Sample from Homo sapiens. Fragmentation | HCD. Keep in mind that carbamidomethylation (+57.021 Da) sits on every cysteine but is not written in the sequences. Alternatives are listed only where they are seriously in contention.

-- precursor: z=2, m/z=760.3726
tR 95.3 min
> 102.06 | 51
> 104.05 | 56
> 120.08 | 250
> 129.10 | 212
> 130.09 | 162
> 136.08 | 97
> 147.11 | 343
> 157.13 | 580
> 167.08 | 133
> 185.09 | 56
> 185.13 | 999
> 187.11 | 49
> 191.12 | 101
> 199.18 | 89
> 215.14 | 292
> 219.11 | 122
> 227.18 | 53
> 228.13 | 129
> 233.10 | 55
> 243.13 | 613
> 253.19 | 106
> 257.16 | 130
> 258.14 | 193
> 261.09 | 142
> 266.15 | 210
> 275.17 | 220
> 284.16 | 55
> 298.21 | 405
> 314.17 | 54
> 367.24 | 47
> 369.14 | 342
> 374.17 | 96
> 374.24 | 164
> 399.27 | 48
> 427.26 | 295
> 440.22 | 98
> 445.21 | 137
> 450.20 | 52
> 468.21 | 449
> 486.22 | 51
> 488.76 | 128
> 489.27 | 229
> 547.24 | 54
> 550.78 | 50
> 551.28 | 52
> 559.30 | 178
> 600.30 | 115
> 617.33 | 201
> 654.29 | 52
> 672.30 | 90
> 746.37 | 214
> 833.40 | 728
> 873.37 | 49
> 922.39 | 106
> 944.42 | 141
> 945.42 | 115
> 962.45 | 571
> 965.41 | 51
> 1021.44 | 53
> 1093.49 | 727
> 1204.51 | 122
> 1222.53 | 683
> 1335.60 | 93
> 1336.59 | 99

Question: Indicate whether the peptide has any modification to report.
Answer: No, there is none to report.

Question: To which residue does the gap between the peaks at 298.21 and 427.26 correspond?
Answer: The distance between the peaks is 129.05, which fits the residue mass of glutamate (E), 129.04.

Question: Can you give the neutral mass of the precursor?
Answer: It is 1518.731 Da, since (m/z − 1.00728) × 2 gives that value.

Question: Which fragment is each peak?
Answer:
imm. E: 102.06
imm. M: 104.05
y1-H2O: 129.10
y1-NH3: 130.09
y1: 147.11
a2: 157.13
b2: 185.13
internal LI-CO: 199.18
internal IE-CO: 215.14
internal LI: 227.18
internal VQ: 228.13
internal EM-CO: 233.10
internal IE: 243.13
y2-H2O: 257.16
y2-NH3: 258.14
internal EM: 261.09
y2: 275.17
b3: 298.21
internal IEM: 374.17
y3: 374.24
b4: 427.26
y4: 489.27
y9(2+): 547.24
y5-NH3: 600.30
y5: 617.33
y6: 746.37
y7: 833.40
y8-NH3: 945.42
y8: 962.45
y9: 1093.49
y10: 1222.53

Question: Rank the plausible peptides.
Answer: ALIEMESEQDVQK - confident, 99%